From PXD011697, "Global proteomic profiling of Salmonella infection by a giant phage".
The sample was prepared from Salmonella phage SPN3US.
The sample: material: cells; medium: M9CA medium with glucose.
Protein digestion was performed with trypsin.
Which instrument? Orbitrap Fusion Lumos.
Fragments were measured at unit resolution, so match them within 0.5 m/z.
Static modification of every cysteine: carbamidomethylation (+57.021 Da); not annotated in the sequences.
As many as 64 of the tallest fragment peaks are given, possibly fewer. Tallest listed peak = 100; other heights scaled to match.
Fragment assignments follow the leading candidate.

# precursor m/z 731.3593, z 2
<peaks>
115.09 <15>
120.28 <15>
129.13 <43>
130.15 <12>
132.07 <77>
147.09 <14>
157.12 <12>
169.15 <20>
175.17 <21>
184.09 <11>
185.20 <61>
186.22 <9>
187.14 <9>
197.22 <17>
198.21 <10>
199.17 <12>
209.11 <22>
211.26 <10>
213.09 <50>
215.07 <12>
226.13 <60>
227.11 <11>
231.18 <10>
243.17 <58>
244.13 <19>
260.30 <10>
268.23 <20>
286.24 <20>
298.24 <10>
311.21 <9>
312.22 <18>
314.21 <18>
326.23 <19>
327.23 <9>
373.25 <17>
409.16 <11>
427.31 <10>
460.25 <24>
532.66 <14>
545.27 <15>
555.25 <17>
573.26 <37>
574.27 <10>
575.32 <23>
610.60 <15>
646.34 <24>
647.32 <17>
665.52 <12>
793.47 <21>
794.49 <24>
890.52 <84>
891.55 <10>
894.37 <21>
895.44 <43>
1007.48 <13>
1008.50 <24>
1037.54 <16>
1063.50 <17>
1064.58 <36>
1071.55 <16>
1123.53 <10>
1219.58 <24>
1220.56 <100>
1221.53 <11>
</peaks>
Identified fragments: y1+ 175.17, y3+ 373.25, y4+ 460.25, y5+ 646.34, y6+ 793.47, y7+ 894.37, y8+ 1007.48, y10+ 1219.58, y10++ 610.60, b2+ 243.17, y1-H2O+ 157.12, b2-NH3+ 226.13, b9-H2O+ 1071.55, a2+ 215.07, a3+ 312.22
Candidate: NQPDITFWSPTR
Probability correct: 0.99
Lower-ranked matches: n/a
Mods: none; Explained intensity: 24%; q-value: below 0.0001; From protein: Peptidase M15 (SPN3US_0158, G5DEQ1); Location: 141-152; Observed mass: 1460.704 Da; Residues whose order the peaks leave open: N1-Q2, P3-D4, P10-T11